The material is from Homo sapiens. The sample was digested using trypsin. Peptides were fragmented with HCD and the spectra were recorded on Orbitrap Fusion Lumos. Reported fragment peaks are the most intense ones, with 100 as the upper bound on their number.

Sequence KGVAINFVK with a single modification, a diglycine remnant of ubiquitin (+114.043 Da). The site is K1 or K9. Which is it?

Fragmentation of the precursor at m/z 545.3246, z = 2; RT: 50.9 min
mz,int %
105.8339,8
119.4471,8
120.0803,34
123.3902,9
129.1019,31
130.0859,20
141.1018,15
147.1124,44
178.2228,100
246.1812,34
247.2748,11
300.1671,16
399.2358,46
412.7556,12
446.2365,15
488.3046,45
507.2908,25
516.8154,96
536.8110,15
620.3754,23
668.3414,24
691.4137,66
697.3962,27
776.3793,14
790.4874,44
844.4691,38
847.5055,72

The modification sits at K1, so the peptide is K[GG]GVAINFVK. Supporting ion data: b3 at 399.2358, y6 at 691.4137 and y8 at 847.5055. Fit: K1, not K9.

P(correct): 99%
Assignments:
120.0803: imm F
129.1019: y1-H2O
130.0859: y1-NH3
147.1124: y1
246.1812: y2
300.1671: b2
399.2358: b3
446.2365: internal AINF
507.2908: y4
536.8110: precursor-NH3 2+
620.3754: y5
691.4137: y6
697.3962: b6
790.4874: y7
844.4691: b7
847.5055: y8